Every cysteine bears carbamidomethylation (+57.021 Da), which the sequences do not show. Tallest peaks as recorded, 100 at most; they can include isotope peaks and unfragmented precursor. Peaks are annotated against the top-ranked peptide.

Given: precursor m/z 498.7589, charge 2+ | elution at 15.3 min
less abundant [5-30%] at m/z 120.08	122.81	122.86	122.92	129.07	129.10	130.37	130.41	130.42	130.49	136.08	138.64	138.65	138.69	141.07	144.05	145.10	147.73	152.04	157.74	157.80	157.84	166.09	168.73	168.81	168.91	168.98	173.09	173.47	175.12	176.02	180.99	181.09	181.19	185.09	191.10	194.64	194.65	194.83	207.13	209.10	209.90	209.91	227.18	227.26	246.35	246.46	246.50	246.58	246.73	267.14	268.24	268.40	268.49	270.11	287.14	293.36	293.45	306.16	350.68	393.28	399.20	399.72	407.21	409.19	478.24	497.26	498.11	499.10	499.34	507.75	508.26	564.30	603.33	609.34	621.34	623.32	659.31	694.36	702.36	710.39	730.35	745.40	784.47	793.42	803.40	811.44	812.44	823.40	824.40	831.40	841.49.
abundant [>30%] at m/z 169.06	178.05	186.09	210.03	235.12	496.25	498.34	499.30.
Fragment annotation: b2-NH3 (169.06), y2-H2O (173.09), b2 (186.09), y2 (191.10), b3-NH3 (270.11), b3 (287.14), int(PHA) (306.16), y4 (399.20), int(PHAT) (407.21), y5-H2O (478.24), y5 (496.25), y5 iso1 (497.26), y6 (609.34), y7 (710.39), y8-H2O (793.42), y8 (811.44), y8 iso1 (812.44)
First choice: GQTTLPHATA
Confidence: 0.99
PTMs: none
Calculated mass: 995.5036 Da
Precursor mass error: -0.4 ppm
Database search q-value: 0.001
From protein: S-layer protein (KsCSTR_09970, A0A6G7GLF5)
Location: 101-110
Taxon: Kuenenia stuttgartiensis
Observed mass: 995.503 Da
Peptide ends: one end was not made by the enzyme

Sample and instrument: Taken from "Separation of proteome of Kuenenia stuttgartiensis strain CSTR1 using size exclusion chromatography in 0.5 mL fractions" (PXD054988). Sample origin: Candidatus Kuenenia stuttgartensis. Sample conditions: run type: fraction series; strain: CSTR1; material: cell extract; extract: size exclusion fraction F4 (0.5 mL); fraction: F4. The digest was prepared with trypsin. The spectra come from Orbitrap Fusion, and fragmentation was by HCD.